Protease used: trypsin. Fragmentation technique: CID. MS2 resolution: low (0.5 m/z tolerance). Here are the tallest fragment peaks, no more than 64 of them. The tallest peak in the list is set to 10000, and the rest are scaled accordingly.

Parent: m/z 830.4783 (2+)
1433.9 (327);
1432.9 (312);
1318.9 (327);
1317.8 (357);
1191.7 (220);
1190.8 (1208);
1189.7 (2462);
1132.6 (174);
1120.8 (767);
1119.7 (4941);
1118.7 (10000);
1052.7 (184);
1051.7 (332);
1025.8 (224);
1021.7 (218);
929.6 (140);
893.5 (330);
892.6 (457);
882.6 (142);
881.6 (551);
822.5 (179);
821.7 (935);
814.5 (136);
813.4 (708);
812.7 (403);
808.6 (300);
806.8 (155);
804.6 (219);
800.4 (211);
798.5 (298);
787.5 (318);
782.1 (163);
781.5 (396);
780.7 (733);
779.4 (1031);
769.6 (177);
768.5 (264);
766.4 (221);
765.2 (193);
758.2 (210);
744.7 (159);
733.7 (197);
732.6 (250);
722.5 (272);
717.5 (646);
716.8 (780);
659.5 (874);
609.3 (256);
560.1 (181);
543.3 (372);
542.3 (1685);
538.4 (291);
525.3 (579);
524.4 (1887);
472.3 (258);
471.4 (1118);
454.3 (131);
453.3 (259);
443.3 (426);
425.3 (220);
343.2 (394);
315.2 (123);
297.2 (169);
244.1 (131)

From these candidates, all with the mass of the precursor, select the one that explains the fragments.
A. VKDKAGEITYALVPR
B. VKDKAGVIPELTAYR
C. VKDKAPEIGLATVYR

Answer: C (VKDKAPEIGLATVYR). How many b and y ions match? 11 for A, 13 for B and 20 for C.

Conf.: high, 99%
Ion assignments: 1118.7 = y10, 1119.7 = y10 iso1, 1189.7 = y11, 524.4 = b5-H2O, 542.3 = b5, 1190.8 = y11 iso1, 471.4 = b4, 779.4 = y7, 821.7 = prec-H2O²⁺, 659.5 = y12²⁺, 881.6 = b8, 892.6 = y8, 443.3 = a4, 343.2 = b3, 543.3 = b5 iso1, 1317.8 = y12, 1051.7 = b10, 893.5 = y8 iso1, 1318.9 = y12 iso1, 1433.9 = y13 iso1, 1432.9 = y13, 538.4 = y4, 722.5 = y6, 768.5 = b7, 453.3 = b4-H2O, 472.3 = b4 iso1, 609.3 = y5, 1021.7 = y9, 1052.7 = b10 iso1, 882.6 = b8 iso1, 315.2 = a3